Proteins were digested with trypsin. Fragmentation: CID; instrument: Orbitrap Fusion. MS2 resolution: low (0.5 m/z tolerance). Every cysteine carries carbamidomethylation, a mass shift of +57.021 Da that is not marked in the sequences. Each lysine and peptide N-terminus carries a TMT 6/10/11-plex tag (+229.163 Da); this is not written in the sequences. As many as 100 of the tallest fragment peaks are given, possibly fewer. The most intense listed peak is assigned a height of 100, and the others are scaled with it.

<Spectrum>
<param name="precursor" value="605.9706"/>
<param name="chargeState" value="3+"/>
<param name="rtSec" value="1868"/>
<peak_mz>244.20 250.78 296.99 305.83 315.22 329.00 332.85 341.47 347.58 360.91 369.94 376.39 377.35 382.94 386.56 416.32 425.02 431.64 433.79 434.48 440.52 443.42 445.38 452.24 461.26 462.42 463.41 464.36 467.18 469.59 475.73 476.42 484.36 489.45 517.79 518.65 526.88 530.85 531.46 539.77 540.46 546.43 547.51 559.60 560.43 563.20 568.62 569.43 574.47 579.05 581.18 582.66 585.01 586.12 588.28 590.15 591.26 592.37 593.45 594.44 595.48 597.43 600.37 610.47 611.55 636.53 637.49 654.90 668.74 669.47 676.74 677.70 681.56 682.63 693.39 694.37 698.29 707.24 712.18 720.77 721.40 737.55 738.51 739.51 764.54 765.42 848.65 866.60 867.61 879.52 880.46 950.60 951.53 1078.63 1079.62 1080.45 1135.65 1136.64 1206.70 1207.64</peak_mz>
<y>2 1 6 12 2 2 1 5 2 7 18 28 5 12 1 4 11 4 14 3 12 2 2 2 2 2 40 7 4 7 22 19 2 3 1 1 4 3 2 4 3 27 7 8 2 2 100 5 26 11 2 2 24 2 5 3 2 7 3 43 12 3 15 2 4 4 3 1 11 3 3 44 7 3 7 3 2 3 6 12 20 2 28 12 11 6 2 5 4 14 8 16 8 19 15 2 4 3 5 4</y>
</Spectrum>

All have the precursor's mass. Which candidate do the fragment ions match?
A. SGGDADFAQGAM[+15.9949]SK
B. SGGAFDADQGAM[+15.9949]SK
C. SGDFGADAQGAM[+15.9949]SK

Best fit: C
Number of matched b and y ions: 21 for A, 19 for B and 23 for C.

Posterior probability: 0.99
Annotation: [(305.83, "y3^2"), (369.94, "y5^2"), (376.39, "y1"), (377.35, "y1 M+1"), (382.94, "b6^2"), (433.79, "y6^2"), (440.52, "b7^2"), (445.38, "y2-H2O"), (463.41, "y2"), (464.36, "y2 M+1"), (475.73, "b8^2"), (489.45, "b3"), (526.88, "y8^2"), (568.62, "b10^2"), (600.37, "parent-H2O^3"), (610.47, "y3"), (636.53, "b4"), (677.70, "b12^2"), (681.56, "y4"), (682.63, "y4 M+1"), (693.39, "b5"), (694.37, "b5 M+1"), (720.77, "b13^2"), (738.51, "y5"), (739.51, "y5 M+1"), (764.54, "b6"), (765.42, "b6 M+1"), (866.60, "y6"), (879.52, "b7"), (880.46, "b7 M+1"), (950.60, "b8"), (951.53, "b8 M+1"), (1078.63, "b9"), (1079.62, "b9 M+1"), (1135.65, "b10"), (1136.64, "b10 M+1"), (1206.70, "b11"), (1207.64, "b11 M+1")]